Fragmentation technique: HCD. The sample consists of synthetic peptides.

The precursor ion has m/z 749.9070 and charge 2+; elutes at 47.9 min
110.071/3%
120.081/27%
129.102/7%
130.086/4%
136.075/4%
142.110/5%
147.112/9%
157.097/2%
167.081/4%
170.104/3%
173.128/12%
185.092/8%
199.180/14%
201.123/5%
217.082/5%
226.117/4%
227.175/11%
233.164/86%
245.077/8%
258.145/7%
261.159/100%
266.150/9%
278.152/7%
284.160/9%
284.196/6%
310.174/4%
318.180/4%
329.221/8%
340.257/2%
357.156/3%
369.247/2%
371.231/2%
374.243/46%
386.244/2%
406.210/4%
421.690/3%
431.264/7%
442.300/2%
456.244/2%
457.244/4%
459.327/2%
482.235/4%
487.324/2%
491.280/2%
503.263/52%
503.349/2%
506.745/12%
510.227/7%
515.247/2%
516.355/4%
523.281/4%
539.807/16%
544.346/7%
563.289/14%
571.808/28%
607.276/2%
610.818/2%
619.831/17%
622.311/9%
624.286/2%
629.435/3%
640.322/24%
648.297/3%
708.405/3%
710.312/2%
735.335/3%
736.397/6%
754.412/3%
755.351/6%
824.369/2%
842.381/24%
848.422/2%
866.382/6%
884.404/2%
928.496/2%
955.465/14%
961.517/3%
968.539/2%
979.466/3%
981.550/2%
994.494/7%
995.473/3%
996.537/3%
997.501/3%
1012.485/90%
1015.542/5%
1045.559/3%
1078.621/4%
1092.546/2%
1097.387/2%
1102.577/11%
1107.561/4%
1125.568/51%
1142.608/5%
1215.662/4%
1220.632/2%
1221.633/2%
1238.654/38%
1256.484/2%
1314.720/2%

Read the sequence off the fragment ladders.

With m/z 749.9070 and charge 2+, the precursor has a neutral mass of 1497.799 Da.

y series, read from the C-terminus, beginning at water plus a proton (19.018):
y1 147.112: +128.094 = K
y2 278.152: +131.040 = M
y3 406.210: +128.058 = Q
y4 503.263: +97.053 = P
y5 640.322: +137.059 = H
y6 755.351: +115.029 = D
y7 842.381: +87.030 = S
y8 955.465: +113.084 = L/I
y9 1012.485: +57.020 = G
y10 1125.568: +113.083 = L/I
y11 1238.654: +113.086 = L/I
From the last y ion to the whole peptide (MH+): 260.15 = a gap, perhaps F + L/I

Start at 1.007 (a proton) and follow the b series from the N-terminus:
b2 261.159: +260.152 = a gap, perhaps F + L/I
b3 374.243: +113.084 = L/I
b4 487.324: +113.081 = L/I
b5 544.346: +57.022 = G

Reading, N- to C-terminus: (260.152 Da)LLGLSDHPQMK (unresolved stretches are given as masses). L stands for leucine or isoleucine, which have the same mass.

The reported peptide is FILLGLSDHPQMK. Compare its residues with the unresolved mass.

260.152: FI, 260.152 by calculation
Calculated mass 1497.801 Da; observed 1497.799 Da.

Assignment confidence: 0.99
Matched peaks: [(110.071, "H immonium"), (120.081, "F immonium"), (129.102, "y1-H2O"), (130.086, "y1-NH3"), (147.112, "y1"), (173.128, "internal LS-CO"), (199.180, "internal IL-CO"), (201.123, "internal LS"), (226.117, "internal PQ"), (227.175, "internal IL"), (233.164, "a2"), (258.145, "internal GLS"), (261.159, "b2"), (278.152, "y2"), (284.196, "internal LLG"), (340.257, "internal ILL"), (357.156, "internal PQM"), (371.231, "internal LGLS"), (374.243, "b3"), (406.210, "y3"), (421.690, "y7++"), (487.324, "b4"), (503.263, "y4"), (506.745, "y9++"), (516.355, "a5"), (544.346, "b5"), (563.289, "y10++"), (610.818, "y11-H2O++"), (619.831, "y11++"), (640.322, "y5"), (755.351, "y6"), (824.369, "y7-H2O"), (842.381, "y7"), (955.465, "y8"), (1012.485, "y9"), (1107.561, "y10-H2O"), (1125.568, "y10"), (1220.632, "y11-H2O"), (1221.633, "y11-NH3"), (1238.654, "y11")]